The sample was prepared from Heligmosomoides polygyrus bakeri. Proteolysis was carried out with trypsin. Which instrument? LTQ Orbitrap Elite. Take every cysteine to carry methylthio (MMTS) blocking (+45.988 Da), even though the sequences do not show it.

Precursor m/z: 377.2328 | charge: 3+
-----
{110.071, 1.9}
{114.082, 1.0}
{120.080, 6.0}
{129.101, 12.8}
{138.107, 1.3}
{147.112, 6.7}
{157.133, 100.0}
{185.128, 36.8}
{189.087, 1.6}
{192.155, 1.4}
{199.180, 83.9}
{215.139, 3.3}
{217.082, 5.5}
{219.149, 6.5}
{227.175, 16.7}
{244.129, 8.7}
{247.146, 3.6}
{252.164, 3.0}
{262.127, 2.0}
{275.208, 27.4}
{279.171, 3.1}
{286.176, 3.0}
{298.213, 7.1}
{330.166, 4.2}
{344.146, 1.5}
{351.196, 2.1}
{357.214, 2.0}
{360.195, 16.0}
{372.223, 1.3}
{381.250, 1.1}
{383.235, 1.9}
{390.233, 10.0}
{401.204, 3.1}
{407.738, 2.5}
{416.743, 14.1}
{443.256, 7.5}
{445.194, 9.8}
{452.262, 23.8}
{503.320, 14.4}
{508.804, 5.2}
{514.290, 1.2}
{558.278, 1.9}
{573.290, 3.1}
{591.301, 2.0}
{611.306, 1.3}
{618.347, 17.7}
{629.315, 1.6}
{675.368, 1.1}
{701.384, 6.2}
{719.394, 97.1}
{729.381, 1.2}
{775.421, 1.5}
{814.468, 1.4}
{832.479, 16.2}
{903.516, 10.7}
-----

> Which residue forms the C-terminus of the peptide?
K, that is, lysine.

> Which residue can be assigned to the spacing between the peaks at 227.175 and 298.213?
The gap comes to 71.038. The residue that fits is alanine (A), residue mass 71.037.

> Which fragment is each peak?
* 147.112 = y1
* 275.208 = y2
* 138.107 = y2²⁺
* 390.233 = y3
* 503.320 = y4
* 252.164 = y4²⁺
* 618.347 = y5
* 719.394 = y6
* 832.479 = y7
* 416.743 = y7²⁺
* 903.516 = y8
* 452.262 = y8²⁺
* 508.804 = y9²⁺
* 227.175 = b2
* 298.213 = b3
* 129.101 = y1-H2O
* 372.223 = y3-H2O
* 701.384 = y6-H2O
* 351.196 = y6-H2O²⁺
* 814.468 = y7-H2O
* 407.738 = y7-H2O²⁺
* 443.256 = y8-H2O²⁺
* 199.180 = a2
* 157.133 = IA-CO internal
* 185.128 = IA internal
* 189.087 = TD-CO internal
* 215.139 = IT internal
* 217.082 = TD internal
* 244.129 = DK internal
* 286.176 = AIT internal
* 330.166 = ITD internal
* 344.146 = DLD internal
* 357.214 = LDK internal
* 401.204 = AITD internal
* 445.194 = TDLD internal

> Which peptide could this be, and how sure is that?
{"LIAITDLDKK": "almost certain"}

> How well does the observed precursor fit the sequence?
The calculated value is m/z 377.2324, and the resulting error is +1.0 ppm.